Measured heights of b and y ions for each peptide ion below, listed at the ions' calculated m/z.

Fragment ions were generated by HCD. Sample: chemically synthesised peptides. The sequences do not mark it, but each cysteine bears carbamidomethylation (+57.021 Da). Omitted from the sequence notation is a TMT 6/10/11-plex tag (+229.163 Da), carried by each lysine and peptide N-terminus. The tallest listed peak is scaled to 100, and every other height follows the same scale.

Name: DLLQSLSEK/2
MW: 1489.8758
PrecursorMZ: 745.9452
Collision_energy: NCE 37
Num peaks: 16
345.197 100 b1
376.276 54 y1
458.281 77 b2
505.318 20 y2
571.365 58 b3
592.350 46 y3
699.424 44 b4
705.434 20 y4
786.456 27 b5
792.466 39 y5
899.540 12 b6
920.525 24 y6
986.572 8 b7
1033.609 15 y7
1115.615 7 b8
1146.693 10 y8

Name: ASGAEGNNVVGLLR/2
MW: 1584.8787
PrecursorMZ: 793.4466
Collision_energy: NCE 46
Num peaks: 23
175.119 100 y1
288.203 12 y2
301.207 54 b1
388.239 25 b2
401.287 6 y3
445.261 39 b3
458.309 17 y4
516.298 61 b4
557.377 12 y5
645.341 48 b5
656.445 7 y6
702.362 35 b6
770.488 5 y7
816.405 46 b7
884.531 2 y8
930.448 49 b8
941.553 12 y9
1029.516 7 b9
1070.595 2 y10
1128.585 2 b10
1141.632 2 y11
1198.654 3 y12
1285.686 4 y13

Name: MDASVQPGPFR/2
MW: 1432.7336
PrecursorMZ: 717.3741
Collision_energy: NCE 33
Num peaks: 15
175.119 26 y1
361.211 28 b1
476.238 92 b2
547.275 15 b3
573.314 42 y5
634.307 30 b4
701.373 12 y6
733.375 41 b5
800.441 7 y7
861.434 100 b6
887.473 19 y8
958.510 82 y9
1015.508 16 b8
1073.537 35 y10
1259.629 9 b10

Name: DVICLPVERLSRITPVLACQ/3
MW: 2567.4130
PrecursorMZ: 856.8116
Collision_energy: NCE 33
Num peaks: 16
147.076 54 y1
307.107 100 y2
345.197 83 b1
378.144 25 y3
444.266 25 b2
557.350 32 b3
656.368 31 b9++
687.349 23 y6
707.403 66 y12++
717.380 63 b4
830.464 49 b5
834.477 26 b12++
869.985 25 y15++
1006.543 43 y17++
1063.085 49 y18++
1112.619 100 y19++

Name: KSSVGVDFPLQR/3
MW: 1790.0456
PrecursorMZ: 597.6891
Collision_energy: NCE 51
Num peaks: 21
175.119 84 y1
257.161 3 y4++
294.218 8 b1++
303.178 15 y2
337.734 15 b2++
381.250 44 b3++
416.262 12 y3
430.784 16 b4++
459.295 58 b5++
508.829 15 b6++
513.314 31 y4
566.342 100 b7++
587.428 11 b1
660.383 75 y5
674.460 8 b2
761.492 8 b3
775.410 4 y6
860.561 5 b4
917.582 10 b5
931.500 4 y8
1131.677 10 b7

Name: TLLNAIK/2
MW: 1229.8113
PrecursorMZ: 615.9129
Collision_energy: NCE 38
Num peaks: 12
331.218 91 b1
376.276 100 y1
444.302 62 b2
489.360 31 y2
557.386 31 b3
560.397 23 y3
671.429 27 b4
674.440 33 y4
742.466 28 b5
787.524 20 y5
855.550 13 b6
900.608 13 y6

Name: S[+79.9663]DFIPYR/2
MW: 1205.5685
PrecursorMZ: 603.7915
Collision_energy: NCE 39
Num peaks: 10
175.119 100 y1
338.182 8 y2
397.169 9 b1
435.235 59 y3
512.195 16 b2
548.319 13 y4
659.264 23 b3
695.388 61 y5
772.348 21 b4
810.414 10 y6

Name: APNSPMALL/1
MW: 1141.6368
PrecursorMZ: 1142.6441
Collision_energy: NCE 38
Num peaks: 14
245.186 2 y2
301.207 100 b1
316.223 1 y3
398.260 8 b2
447.264 1 y4
512.303 33 b3
544.316 9 y5
599.335 39 b4
631.348 1 y6
696.388 3 b5
827.428 22 b6
842.444 4 y8
898.465 19 b7
1011.549 5 b8

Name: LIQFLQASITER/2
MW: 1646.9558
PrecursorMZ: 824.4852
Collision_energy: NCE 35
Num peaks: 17
175.119 45 y1
343.254 100 b1
405.209 8 y3
456.338 71 b2
584.397 44 b3
605.325 12 y5
676.362 14 y6
731.465 39 b4
804.421 18 y7
844.549 36 b5
917.505 20 y8
972.608 21 b6
1043.645 8 b7
1064.573 34 y9
1130.677 16 b8
1192.632 46 y10
1305.716 62 y11